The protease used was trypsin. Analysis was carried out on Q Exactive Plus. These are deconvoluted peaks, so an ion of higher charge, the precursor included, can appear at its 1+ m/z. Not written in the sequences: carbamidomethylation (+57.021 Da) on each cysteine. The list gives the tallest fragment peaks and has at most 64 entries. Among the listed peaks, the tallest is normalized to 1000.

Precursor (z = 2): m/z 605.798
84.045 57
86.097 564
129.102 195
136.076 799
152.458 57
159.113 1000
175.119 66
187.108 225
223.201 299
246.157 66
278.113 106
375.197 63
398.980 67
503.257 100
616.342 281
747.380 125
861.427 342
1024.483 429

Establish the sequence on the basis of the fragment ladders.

The neutral mass calculated from the precursor m/z 605.798 and charge 2+ is 1209.581 Da.

y ladder as read from the C-terminus, with water plus a proton (19.018) as the base:
y1 175.119: +156.101 = R
y2 246.157: +71.038 = A
y3 375.197: +129.040 = E
y4 503.257: +128.060 = Q
y5 616.342: +113.085 = L/I
y6 747.380: +131.038 = M
y7 861.427: +114.047 = N
y8 1024.483: +163.056 = Y
The gap from the last y ion to the whole peptide (MH+) is 186.11, which corresponds to possibly S + V (order not shown)

Putting the steps together: <gap 186.11>YNMLQEAR. This is not a full sequence. I and L are not distinguished.

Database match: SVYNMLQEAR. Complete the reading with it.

186.11 = SV (calculated 186.100)
Whole peptide: calculated 1209.581 Da, measured 1209.581.

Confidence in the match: very strong
Peak labels: [(175.119, "y1"), (246.157, "y2"), (375.197, "y3"), (503.257, "y4"), (616.342, "y5"), (747.380, "y6"), (861.427, "y7"), (1024.483, "y8"), (187.108, "b2"), (159.113, "a2"), (278.113, "int(YN)"), (84.045, "imm. E-H2O"), (86.097, "imm. L/I"), (136.076, "imm. Y")]